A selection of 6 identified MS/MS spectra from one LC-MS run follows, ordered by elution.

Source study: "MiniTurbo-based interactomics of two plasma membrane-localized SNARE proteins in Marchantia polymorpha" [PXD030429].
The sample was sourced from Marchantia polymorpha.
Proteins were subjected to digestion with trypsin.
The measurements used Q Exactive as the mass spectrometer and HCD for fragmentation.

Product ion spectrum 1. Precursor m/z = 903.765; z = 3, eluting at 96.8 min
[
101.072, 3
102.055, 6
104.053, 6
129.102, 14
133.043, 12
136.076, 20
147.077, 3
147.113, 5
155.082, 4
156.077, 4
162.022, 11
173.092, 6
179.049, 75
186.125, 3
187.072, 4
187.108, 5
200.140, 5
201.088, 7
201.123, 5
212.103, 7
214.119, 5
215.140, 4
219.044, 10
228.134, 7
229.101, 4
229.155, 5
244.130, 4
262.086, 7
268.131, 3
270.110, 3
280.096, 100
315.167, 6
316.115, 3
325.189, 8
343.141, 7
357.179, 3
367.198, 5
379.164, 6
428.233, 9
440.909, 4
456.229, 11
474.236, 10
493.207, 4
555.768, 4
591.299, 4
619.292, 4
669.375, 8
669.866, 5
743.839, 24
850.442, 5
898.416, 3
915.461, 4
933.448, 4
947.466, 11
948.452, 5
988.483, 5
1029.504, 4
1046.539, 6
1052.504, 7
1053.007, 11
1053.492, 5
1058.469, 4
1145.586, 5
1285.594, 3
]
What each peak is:
ion	m/z
y1	179.049
y2	280.096
y3	379.164
y4	493.207
b2	229.101
b3	343.141
b4	456.229
b5	619.292
b8	933.448
b9	1046.539
b19(2+)	1052.504
y2-H2O	262.086
b9-NH3	1029.504
a4	428.233
a5	591.299
internal NV-CO	186.125
internal GE	187.072
internal NI-CO	200.140
internal SL	201.123
internal PN	212.103
internal NV	214.119
internal NI	228.134
internal KD	244.130
internal NSL	315.167
internal GEE	316.115
internal PNI	325.189
internal EIN	357.179
Q immonium	101.072
E immonium	102.055
M immonium	104.053
C(cam) immonium	133.043
Y immonium	136.076
b19(2+) isotope	1053.007
Possible peptides: {"MPNIYNSLIVKDQNSAGEEINVTC(+57.02)": 0.99}
Elemental formula: C114H185N31O41S2

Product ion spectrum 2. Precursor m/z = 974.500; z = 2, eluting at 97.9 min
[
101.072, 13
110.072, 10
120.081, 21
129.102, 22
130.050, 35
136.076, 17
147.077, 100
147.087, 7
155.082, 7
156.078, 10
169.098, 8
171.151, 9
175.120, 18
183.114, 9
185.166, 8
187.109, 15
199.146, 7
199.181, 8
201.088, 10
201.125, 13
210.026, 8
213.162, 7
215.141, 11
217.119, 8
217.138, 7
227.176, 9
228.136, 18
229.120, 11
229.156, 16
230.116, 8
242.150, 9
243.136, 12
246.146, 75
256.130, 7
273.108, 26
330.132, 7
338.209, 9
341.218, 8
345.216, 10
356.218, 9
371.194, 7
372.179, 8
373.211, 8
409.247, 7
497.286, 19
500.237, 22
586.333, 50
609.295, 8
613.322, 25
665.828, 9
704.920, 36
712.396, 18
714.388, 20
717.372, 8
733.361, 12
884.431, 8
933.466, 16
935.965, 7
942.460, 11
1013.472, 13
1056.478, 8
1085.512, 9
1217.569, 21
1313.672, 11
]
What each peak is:
ion	m/z
y1	147.077
y2	246.146
y3	345.216
b2	243.136
b3	356.218
b8	884.431
b9	1013.472
b11	1217.569
y1-NH3	130.050
y2-H2O	228.136
y2-NH3	229.120
b3-H2O	338.209
b4-H2O	409.247
a2	215.141
internal AEE	330.132
internal SSVV	373.211
Q immonium	101.072
F immonium	120.081
Possible peptides: {"ELLAEEAQEFGLSSVVVQ": 0.90}
Elemental formula: C86H138N20O31

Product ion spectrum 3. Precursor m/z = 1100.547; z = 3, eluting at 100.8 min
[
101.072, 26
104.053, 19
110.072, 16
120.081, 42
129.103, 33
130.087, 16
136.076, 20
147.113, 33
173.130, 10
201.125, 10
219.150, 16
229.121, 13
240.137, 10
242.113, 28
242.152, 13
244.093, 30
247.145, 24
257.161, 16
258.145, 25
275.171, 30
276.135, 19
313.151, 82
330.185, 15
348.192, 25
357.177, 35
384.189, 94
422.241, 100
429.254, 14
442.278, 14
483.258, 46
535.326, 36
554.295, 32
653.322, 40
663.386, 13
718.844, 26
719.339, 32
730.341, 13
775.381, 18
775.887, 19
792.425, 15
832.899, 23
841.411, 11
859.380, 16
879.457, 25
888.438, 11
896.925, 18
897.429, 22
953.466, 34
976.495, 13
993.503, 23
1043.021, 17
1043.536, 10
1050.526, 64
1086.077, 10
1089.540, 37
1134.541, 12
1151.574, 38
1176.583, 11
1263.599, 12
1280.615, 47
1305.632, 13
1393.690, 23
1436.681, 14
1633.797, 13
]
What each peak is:
ion	m/z
y1	147.113
y2	275.171
y3	422.241
y4	535.326
y5	663.386
y6	792.425
y7	879.457
y8	993.503
y9	1050.526
y10	1151.574
y11	1280.615
y12	1393.690
b2	247.145
b3	348.192
b11	1176.583
b12	1305.632
b12(2+)	653.322
b13	1436.681
b13(2+)	718.844
b14(2+)	775.381
b15(2+)	832.899
b16(2+)	896.925
b17(2+)	953.466
y1-H2O	129.103
y1-NH3	130.087
y2-H2O	257.161
y2-NH3	258.145
y10-NH3	1134.541
y11-NH3	1263.599
b3-H2O	330.185
b4-H2O	429.254
a2	219.150
internal TV-CO	173.130
internal TV	201.125
internal ID	229.121
internal QL	242.152
internal DQ	244.093
internal FQ	276.135
internal IDQ	357.177
Q immonium	101.072
M immonium	104.053
F immonium	120.081
b13(2+) isotope	719.339
b14(2+) isotope	775.887
b16(2+) isotope	897.429
Possible peptides: {"VFTVTGQKADEEMIDQLIETGNSEQIFQK isolated at M+1": 0.99}
Elemental formula: C143H228N36O51S

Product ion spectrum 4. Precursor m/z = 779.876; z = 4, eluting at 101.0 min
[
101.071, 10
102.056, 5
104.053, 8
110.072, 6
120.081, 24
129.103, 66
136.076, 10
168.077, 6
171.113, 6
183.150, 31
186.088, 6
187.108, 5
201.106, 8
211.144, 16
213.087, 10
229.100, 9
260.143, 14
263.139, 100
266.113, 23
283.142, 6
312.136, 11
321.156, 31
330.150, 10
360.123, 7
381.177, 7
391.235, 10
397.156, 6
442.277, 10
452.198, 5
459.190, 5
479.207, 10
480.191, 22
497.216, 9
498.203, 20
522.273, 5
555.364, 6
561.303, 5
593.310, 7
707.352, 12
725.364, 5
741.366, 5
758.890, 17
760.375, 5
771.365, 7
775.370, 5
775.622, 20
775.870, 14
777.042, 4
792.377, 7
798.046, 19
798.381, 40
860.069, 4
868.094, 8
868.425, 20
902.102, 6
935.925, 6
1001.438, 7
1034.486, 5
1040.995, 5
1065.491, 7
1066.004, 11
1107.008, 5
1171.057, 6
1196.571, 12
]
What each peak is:
ion	m/z
y2	263.139
y3	391.235
y4	522.273
y5	593.310
y12(2+)	741.366
y20(2+)	1196.571
y20(3+)	798.046
y22(3+)	868.094
b2	186.088
b3	283.142
b7	725.364
b2-H2O	168.077
b3-NH3	266.113
b4-NH3	397.156
b5-H2O	497.216
b5-NH3	498.203
b7-H2O	707.352
a1	101.071
prec-H2O(4+)	775.370
prec-NH3(4+)	775.622
internal PL-CO	183.150
internal PM-CO	201.106
internal PL	211.144
internal PD	213.087
internal PM	229.100
internal MK	260.143
internal PMT-H2O	312.136
internal PMT	330.150
internal PDM(+15.99)	360.123
internal PDM(+15.99)V	459.190
E immonium	102.056
M immonium	104.053
H immonium	110.072
F immonium	120.081
prec-NH3(4+) isotope	775.870
y20(3+) isotope	798.381
y22(3+) isotope	868.425
Possible peptides: {"QGPMTPLPDM(+15.99)VTIHTPKEEEEFAMKPF": 0.90}
Elemental formula: C139H214N32O43S3

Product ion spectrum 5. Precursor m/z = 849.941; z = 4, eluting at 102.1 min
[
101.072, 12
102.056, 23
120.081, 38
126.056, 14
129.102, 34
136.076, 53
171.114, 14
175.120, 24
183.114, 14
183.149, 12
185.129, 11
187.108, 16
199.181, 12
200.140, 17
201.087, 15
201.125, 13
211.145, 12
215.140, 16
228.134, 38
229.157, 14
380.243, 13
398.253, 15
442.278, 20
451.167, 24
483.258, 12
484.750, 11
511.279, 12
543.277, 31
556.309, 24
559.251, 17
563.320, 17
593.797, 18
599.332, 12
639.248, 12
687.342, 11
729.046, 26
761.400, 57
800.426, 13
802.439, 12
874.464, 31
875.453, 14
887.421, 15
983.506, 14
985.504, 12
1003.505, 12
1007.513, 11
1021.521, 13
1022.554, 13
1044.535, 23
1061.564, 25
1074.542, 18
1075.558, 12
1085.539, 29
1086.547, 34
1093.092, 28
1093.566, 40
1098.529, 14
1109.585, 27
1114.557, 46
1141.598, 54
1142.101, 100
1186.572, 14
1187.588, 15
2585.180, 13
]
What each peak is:
ion	m/z
y1	175.120
y8	1085.539
y8(2+)	543.277
y9	1186.572
y9(2+)	593.797
y18(2+)	1044.535
y19(3+)	729.046
y20(2+)	1141.598
y20(3+)	761.400
b2	228.134
b5	556.309
b7	800.426
b9	985.504
b10	1114.557
b29(3+)	1074.542
y8-CH4SO(2+)	511.279
b9-NH3(2+)	484.750
a2	200.140
internal VA	171.114
internal PI-CO	183.149
internal AL	185.129
internal AE	201.087
internal PI	211.145
internal IT	215.140
internal PFNAE	559.251
internal PPPSAL	563.320
E immonium	102.056
F immonium	120.081
Y immonium	136.076
y8 isotope	1086.547
y20(2+) isotope	1142.101
Possible peptides: {"INAKEPFNAEPPPSALVASYITPIDM(+15.99)FYKR isolated at M+1": 0.90}
Elemental formula: C157H239N37O45S

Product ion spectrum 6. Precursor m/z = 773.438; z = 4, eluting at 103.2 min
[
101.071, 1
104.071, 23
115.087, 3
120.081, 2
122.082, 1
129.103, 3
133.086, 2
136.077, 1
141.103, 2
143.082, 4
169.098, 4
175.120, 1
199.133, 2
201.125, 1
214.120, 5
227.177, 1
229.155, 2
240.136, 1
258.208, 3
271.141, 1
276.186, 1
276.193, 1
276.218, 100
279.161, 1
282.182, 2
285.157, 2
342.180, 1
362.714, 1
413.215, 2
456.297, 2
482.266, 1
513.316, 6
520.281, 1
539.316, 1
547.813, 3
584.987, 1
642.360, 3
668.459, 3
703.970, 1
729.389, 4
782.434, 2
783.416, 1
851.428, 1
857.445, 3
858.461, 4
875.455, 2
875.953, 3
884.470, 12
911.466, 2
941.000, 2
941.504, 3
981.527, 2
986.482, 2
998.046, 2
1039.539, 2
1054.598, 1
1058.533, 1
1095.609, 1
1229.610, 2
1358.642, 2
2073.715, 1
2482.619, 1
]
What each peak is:
ion	m/z
y1	175.120
y4	456.297
y5	513.316
y6	642.360
y7	729.389
y8	857.445
y9	986.482
y12	1229.610
y13	1358.642
y17(2+)	884.470
y18(2+)	941.000
b2	143.082
b3	214.120
b4	285.157
b5	342.180
b6	413.215
b12	981.527
y17-H2O(2+)	875.455
y17-NH3(2+)	875.953
a2	115.087
internal AAAG	271.141
internal PAL	282.182
Q immonium	101.071
y18(2+) isotope	941.504
Possible peptides: {"AAAAGASPALSLLLIPALKETAAEQSEGPALR isolated at M+3": 0.99}
Elemental formula: C136H231N37O44